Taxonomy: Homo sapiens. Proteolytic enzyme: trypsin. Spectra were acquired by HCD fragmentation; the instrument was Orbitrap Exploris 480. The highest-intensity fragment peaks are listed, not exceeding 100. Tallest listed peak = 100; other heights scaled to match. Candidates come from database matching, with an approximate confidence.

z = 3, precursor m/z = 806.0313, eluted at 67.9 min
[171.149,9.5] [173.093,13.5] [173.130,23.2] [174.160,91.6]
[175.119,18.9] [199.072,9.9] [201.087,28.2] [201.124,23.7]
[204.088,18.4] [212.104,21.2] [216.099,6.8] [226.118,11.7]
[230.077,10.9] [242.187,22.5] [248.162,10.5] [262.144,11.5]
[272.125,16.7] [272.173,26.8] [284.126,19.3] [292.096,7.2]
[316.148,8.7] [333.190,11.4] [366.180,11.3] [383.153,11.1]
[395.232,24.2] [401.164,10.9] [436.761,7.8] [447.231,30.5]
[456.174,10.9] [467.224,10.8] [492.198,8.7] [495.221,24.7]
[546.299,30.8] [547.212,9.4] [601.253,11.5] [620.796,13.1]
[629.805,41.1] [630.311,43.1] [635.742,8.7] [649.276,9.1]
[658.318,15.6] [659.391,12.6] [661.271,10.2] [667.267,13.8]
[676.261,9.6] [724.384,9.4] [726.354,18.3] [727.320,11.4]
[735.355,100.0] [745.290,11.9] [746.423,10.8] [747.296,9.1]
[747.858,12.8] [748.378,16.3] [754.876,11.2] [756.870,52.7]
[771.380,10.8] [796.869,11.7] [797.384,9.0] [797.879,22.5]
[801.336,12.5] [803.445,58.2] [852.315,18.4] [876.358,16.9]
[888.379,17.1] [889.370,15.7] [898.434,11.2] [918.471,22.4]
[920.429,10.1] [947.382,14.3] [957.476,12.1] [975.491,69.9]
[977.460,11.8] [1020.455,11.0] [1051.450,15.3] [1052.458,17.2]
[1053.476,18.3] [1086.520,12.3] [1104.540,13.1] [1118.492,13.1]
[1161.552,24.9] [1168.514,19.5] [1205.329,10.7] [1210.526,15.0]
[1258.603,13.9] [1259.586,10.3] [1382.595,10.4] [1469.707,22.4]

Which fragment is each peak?
173.09 = a2, 173.13 = internal-SL-CO, 175.12 = y1, 201.09 = b2, 201.12 = internal-SL, 212.10 = internal-PGG, 226.12 = internal-APG, 230.08 = internal-GDG, 272.13 = b3, 284.13 = internal-PGE, 333.19 = y3, 366.18 = internal-PGGPG, 383.15 = b4-H2O, 401.16 = b4, 447.23 = y4, 456.17 = internal-PGEGD, 495.22 = internal-PGGPGE, 546.30 = y5, 601.25 = b6, 620.80 = y13-H2O^2+, 629.81 = y13^2+, 630.31 = y13^2+ M+1, 658.32 = y14^2+, 659.39 = y6, 726.35 = y16-H2O^2+, 735.36 = y16^2+, 745.29 = b8, 746.42 = y7, 803.45 = y8, 918.47 = y9, 947.38 = b10, 957.48 = y10-H2O, 975.49 = y10, 1086.52 = y11-H2O, 1104.54 = y11, 1161.55 = y12, 1258.60 = y13, 1469.71 = y16

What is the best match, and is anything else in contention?
EAAEAESGMAPGGPGEGDGSLVNASR (0.98)

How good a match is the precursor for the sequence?
Compared with the calculated m/z (806.0276), the error amounts to +4.6 ppm.

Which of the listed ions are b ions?
b2, b3, b4, b6, b8 and b10.

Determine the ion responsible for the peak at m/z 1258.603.
That's y13 at m/z 1258.603, in other words the last 13 residues (PGEGDGSLVNASR), charge 1+.

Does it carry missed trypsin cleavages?
The peptide contains none.